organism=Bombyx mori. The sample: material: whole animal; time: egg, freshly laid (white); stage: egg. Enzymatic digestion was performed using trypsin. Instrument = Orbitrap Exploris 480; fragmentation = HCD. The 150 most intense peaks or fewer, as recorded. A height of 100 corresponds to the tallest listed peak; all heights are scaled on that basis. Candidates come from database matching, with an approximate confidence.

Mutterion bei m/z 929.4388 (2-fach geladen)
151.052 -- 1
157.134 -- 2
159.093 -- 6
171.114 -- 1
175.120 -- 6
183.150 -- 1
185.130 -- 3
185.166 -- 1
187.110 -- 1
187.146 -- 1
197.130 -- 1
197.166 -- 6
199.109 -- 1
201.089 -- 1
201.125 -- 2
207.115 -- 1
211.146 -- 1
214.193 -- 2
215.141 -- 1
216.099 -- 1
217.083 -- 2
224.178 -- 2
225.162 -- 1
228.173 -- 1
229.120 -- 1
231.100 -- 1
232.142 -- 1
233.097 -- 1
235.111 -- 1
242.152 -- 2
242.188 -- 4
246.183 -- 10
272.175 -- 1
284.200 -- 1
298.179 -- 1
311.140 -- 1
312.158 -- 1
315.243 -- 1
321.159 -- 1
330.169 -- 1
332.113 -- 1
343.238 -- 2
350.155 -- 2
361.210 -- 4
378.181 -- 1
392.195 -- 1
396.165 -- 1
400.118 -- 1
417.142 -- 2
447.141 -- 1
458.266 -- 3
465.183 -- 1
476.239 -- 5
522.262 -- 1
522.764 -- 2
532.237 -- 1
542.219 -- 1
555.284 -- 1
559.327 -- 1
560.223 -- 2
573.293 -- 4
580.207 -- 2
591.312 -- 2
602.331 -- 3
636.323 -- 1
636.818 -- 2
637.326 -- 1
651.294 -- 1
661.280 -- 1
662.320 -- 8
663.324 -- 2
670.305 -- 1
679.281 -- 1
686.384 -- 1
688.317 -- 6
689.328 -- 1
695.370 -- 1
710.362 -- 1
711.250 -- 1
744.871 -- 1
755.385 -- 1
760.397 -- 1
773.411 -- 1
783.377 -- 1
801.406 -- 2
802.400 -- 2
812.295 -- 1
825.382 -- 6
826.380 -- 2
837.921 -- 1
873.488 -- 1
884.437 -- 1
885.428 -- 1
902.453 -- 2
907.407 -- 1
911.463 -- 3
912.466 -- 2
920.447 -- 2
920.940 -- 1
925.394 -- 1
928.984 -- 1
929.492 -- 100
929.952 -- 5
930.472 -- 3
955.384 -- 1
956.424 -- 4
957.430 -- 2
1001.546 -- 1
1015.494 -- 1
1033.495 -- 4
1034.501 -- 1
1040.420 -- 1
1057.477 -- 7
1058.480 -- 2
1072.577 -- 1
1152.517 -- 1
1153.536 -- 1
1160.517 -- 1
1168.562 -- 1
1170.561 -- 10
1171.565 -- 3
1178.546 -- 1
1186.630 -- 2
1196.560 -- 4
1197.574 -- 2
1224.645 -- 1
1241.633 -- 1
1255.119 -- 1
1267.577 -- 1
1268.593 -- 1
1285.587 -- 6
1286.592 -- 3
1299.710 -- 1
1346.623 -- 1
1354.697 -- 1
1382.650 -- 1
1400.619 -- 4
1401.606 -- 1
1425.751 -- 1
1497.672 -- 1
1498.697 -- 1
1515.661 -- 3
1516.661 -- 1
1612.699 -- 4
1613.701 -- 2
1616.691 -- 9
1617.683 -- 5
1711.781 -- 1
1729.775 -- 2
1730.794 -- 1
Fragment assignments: 246.183 is y2, 361.210 is y3, 476.239 is y4, 662.320 is y5, 825.382 is y6, 956.424 is y7, 1057.477 is y8, 1170.561 is y9, 1285.587 is y10, 1400.619 is y11, 1616.691 is y13, 1729.775 is y14, 242.188 is b2, 343.238 is b3, 458.266 is b4, 573.293 is b5, 688.317 is b6, 801.406 is b7, 902.453 is b8, 1033.495 is b9, 1196.560 is b10, 1382.650 is b11, 1497.672 is b12, 1612.699 is b13, 1711.781 is b14, 228.173 is y2-H2O, 1153.536 is y9-NH3, 1267.577 is y10-H2O, 224.178 is b2-H2O, 225.162 is b2-NH3, 555.284 is b5-H2O, 670.305 is b6-H2O, 884.437 is b8-H2O, 885.428 is b8-NH3, 1015.494 is b9-H2O, 1178.546 is b10-H2O, 214.193 is a2, 315.243 is a3, 773.411 is a7, 1168.562 is a10, 187.146 is int. IT-CO, 197.130 is int. IT-H2O, 201.125 is int. DL-CO, 215.141 is int. IT, 217.083 is int. TD, 229.120 is int. DL, 233.097 is int. TM, 312.158 is int. ITD-H2O, 330.169 is int. ITD, 332.113 is int. TDD, 350.155 is int. YW, 396.165 is int. TMY, 417.142 is int. WDD, 447.141 is int. TDDD, 465.183 is int. YWD, 580.207 is int. YWDD, 159.093 is W immonium, 663.324 is y5 isotope, 826.380 is y6 isotope, 957.430 is y7 isotope, 1034.501 is b9 isotope, 1058.480 is y8 isotope, 1171.565 is y9 isotope, 1286.592 is y10 isotope, 1613.701 is b13 isotope, 1617.683 is y13 isotope
What it could be:
- KITDDDLTMYWDDVK	high
Modified residues: none
Explained intensity: 45%
Backbone bonds with an ion: 14 of 14
Neutral mass: 1856.863 Da